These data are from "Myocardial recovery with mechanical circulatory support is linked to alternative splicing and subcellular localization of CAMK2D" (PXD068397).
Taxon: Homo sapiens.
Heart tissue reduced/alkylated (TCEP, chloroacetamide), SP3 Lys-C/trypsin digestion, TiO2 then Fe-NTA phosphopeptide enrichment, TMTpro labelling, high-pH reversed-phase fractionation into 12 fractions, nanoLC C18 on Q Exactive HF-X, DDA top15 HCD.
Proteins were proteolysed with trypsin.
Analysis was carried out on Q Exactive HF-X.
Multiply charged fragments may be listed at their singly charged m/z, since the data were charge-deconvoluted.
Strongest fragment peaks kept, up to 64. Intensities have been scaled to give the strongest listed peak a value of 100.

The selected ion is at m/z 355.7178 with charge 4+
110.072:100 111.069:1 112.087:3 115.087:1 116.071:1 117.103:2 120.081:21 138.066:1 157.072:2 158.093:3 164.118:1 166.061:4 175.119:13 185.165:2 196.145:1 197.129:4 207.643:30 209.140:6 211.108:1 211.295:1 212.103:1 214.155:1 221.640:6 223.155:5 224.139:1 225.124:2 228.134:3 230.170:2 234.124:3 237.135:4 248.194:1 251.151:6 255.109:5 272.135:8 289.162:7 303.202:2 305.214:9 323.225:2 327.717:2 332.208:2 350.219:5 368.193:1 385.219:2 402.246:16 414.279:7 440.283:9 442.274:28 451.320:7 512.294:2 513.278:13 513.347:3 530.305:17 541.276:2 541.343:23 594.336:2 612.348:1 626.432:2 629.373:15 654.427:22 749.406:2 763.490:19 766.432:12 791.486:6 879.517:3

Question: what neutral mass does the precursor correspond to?
Result 1418.842 Da; calc: (m/z − 1.00728) × 4.

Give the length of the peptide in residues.
A total of 9 residues.

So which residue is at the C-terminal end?
R = arginine.

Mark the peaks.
{"immonium H": 110.072, "b1": 442.274, "b2": 541.343, "b3": 654.427, "a4": 763.490, "y4": 530.305, "y3": 402.246, "y5": 629.373, "y4-17": 513.278, "y1": 175.119, "y6": 766.432, "tag ion": 305.214, "y2-17": 272.135, "y2": 289.162, "a1": 414.279, "internal-LH": 251.151, "b1^2": 221.640, "internal-HV-28": 209.140, "b4": 791.486, "internal-VLH": 350.219, "internal-LH-28": 223.155, "internal-HV": 237.135, "a2": 513.347, "immonium R-17": 112.087, "y1-17": 158.093, "internal-VQ": 228.134, "y7": 879.517, "y4-18": 512.294, "a3": 626.432, "y6-17": 749.406, "y3-17": 385.219, "b3^2": 327.717, "y5-17": 612.348}

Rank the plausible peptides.
[+304.2071]-HVLHVQLNR (99%)

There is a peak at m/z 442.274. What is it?
The peak at m/z 442.274 belongs to b1, i.e. the first residue (H), charge 1+.

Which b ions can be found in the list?
b1, b2, b3 and b4.

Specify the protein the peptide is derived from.
Delta(3,5)-Delta(2,4)-dienoyl-CoA isomerase, mitochondrial (ECH1, Q13011), residues 66 to 74.

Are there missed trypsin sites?
No missed cleavages.